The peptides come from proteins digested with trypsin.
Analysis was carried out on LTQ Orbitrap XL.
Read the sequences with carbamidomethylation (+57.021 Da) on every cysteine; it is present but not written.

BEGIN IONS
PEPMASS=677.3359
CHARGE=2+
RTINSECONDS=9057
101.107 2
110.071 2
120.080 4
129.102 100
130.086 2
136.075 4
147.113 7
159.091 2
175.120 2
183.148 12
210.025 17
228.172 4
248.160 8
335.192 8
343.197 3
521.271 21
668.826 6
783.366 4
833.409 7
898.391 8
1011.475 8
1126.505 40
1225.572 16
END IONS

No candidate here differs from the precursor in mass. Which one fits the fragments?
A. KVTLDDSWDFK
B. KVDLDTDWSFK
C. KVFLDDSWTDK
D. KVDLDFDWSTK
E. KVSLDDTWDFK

Option: D; peptide: KVDLDFDWSTK. b and y ions matched to peaks: 4 for A, 8 for B, 4 for C, 12 for D and 4 for E.

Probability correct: 0.99
Ions assigned: y1 147.113 | y2 248.160 | y3 335.192 | y4 521.271 | y6 783.366 | y7 898.391 | y8 1011.475 | y9 1126.505 | y10 1225.572 | b2 228.172 | b3 343.197 | b7 833.409 | y1-H2O 129.102 | y1-NH3 130.086 | a1 101.107 | prec-NH3++ 668.826 | imm F 120.080 | imm W 159.091